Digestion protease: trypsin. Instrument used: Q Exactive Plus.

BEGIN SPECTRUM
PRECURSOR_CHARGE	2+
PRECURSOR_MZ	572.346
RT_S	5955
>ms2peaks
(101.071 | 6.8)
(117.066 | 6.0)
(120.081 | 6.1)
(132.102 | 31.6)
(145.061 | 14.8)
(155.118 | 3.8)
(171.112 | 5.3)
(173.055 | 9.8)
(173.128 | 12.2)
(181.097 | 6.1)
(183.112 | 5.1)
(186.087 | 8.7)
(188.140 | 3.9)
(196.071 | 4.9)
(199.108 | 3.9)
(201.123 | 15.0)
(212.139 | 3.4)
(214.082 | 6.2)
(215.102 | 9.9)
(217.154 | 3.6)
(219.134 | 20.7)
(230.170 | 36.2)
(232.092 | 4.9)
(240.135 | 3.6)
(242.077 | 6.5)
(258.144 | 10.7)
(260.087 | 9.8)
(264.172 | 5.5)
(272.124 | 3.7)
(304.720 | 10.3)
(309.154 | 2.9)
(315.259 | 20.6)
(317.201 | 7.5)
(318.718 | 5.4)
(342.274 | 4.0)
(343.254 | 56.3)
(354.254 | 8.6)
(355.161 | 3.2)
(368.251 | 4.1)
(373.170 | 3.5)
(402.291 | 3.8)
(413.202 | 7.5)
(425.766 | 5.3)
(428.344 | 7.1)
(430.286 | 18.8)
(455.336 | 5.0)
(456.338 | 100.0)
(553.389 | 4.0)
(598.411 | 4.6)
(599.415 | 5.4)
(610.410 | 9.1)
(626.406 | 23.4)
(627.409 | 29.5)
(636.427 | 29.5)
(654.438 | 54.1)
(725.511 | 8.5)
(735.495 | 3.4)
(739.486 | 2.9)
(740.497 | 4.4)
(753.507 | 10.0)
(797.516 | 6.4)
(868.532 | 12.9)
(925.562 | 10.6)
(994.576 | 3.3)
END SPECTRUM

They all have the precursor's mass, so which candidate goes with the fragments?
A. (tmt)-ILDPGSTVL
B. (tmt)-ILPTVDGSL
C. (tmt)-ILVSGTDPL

B: (tmt)-ILPTVDGSL. In terms of matched b and y ions, the counts are 3 for A, 9 for B and 3 for C.

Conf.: very high
What each peak is:
* 117.066 = internal GS-CO
* 132.102 = y1
* 145.061 = internal GS
* 171.112 = internal PT-CO
* 173.055 = internal DG
* 181.097 = internal PT-H2O
* 199.108 = internal PT
* 201.123 = y2-H2O
* 215.102 = internal VD
* 219.134 = y2
* 230.170 = cleaved tag
* 242.077 = internal DGS-H2O
* 258.144 = y3-H2O
* 260.087 = internal DGS
* 272.124 = internal VDG
* 315.259 = a1
* 343.254 = b1
* 373.170 = y4-H2O
* 413.202 = internal PTVD
* 428.344 = a2
* 456.338 = b2
* 553.389 = b3
* 636.427 = b4-H2O
* 654.438 = b4
* 725.511 = a5
* 735.495 = b5-H2O
* 753.507 = b5
* 868.532 = b6
* 925.562 = b7
* 994.576 = b8-H2O